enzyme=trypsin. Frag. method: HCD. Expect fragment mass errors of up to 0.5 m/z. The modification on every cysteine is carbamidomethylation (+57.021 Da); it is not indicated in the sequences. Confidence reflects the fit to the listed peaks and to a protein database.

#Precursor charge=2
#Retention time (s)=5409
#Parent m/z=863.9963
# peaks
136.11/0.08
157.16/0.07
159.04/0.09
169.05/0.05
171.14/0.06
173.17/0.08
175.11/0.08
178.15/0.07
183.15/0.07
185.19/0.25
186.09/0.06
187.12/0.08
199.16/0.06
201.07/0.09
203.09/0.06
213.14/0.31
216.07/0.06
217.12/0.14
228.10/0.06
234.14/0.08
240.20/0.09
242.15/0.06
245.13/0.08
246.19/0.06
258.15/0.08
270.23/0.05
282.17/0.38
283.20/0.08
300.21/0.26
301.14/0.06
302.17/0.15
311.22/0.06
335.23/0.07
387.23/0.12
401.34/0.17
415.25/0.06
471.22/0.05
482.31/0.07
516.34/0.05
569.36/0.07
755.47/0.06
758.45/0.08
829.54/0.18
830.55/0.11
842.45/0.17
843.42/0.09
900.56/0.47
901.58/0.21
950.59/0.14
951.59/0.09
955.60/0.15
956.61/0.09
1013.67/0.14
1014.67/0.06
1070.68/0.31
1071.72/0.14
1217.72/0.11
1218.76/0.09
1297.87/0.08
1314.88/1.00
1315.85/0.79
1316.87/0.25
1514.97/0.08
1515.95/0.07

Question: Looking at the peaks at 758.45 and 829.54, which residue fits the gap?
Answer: The gap comes to 71.09. The residue that fits is alanine (A), residue mass 71.04.

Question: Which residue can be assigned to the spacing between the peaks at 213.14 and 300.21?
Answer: The gap amounts to 87.07; the matching residue is serine (S) at residue mass 87.03.

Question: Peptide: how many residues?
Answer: The peptide has 16 residues.

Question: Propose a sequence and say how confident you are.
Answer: LVSLPFGIAANQDLIR
Confidence: secure

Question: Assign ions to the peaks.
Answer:
157.16: y1-H2O+
175.11: y1+
185.19: a2+
213.14: b2+
270.23: y2-H2O+
282.17: b3-H2O+
300.21: b3+
401.34: y3+
482.31: a5+
516.34: y4+
758.45: y6+
829.54: y7+
830.55: y7+ 13C
900.56: y8+
901.58: y8+ 13C
1013.67: y9+
1014.67: y9+ 13C
1070.68: y10+
1071.72: y10+ 13C
1217.72: y11+
1218.76: y11+ 13C
1297.87: y12-NH3+
1314.88: y12+
1315.85: y12+ 13C
1514.97: y14+
1515.95: y14+ 13C

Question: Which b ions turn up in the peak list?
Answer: b2 and b3.